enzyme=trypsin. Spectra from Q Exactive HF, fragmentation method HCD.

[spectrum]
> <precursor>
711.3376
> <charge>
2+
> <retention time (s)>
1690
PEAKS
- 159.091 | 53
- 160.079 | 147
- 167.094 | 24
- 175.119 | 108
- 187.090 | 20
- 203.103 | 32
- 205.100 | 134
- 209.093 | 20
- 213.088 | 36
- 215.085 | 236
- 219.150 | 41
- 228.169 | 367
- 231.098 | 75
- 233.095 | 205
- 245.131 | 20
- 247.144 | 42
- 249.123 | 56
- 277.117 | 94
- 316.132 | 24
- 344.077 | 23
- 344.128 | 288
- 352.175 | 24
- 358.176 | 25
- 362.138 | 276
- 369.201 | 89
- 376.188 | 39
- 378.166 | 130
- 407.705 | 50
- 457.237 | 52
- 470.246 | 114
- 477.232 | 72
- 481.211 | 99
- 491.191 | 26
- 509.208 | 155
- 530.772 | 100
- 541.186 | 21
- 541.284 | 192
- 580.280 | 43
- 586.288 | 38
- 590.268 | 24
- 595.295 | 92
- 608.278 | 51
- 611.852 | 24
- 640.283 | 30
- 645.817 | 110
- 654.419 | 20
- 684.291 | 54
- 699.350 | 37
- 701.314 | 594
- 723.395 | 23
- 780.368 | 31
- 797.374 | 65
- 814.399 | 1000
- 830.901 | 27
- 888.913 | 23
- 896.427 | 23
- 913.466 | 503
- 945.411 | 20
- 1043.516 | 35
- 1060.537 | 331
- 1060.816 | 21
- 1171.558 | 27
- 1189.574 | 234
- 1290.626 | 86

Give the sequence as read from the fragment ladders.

Precursor: m/z 711.3376; charge: 2+; neutral mass: 1420.661 Da.

y series | from C-terminus | start H2O + H+ (19.018):
y1 175.119: +156.101 = R
y2 369.201: +194.082 = H(+57.02)
y3 470.246: +101.045 = T
y4 541.284: +71.038 = A
y5 701.314: +160.030 = C(+57.02)
y6 814.399: +113.085 = L/I
y7 913.466: +99.067 = V
y8 1060.537: +147.071 = F
y9 1189.574: +129.037 = E
y10 1290.626: +101.052 = T
Going from the last y ion to the whole peptide (MH+): 131.04 = M

b ions in order from the N-terminus, measured from a proton (1.007):
b2 233.095: +232.088 = a gap that could be M + T
b3 362.138: +129.043 = E
b4 509.208: +147.070 = F
b5 608.278: +99.070 = V

Record: peptide MTEFVLC(+57.02)ATH(+57.02)R, matched; mass 1420.659 Da, calculated. The ladders do not distinguish L from I.

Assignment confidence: 0.90
Matched peaks:
175.119	y1
203.103	internal TE-CO
205.100	a2
213.088	internal TE-H2O
215.085	b2-H2O
219.150	internal FV-CO
231.098	internal TE
233.095	b2
247.144	internal FV
249.123	internal EF-CO
277.117	internal EF
344.128	b3-H2O
352.175	y2-NH3
358.176	internal EFV-H2O
362.138	b3
369.201	y2
376.188	internal EFV
378.166	internal TEF
407.705	y6++
457.237	y7++
470.246	y3
477.232	internal TEFV
481.211	a4
491.191	b4-H2O
509.208	b4
530.772	y8++
541.284	y4
580.280	a5
586.288	y9-H2O++
590.268	b5-H2O
595.295	y9++
608.278	b5
645.817	y10++
684.291	y5-NH3
701.314	y5
797.374	y6-NH3
814.399	y6
913.466	y7
1043.516	y8-NH3
1060.537	y8
1171.558	y9-H2O
1189.574	y9
1290.626	y10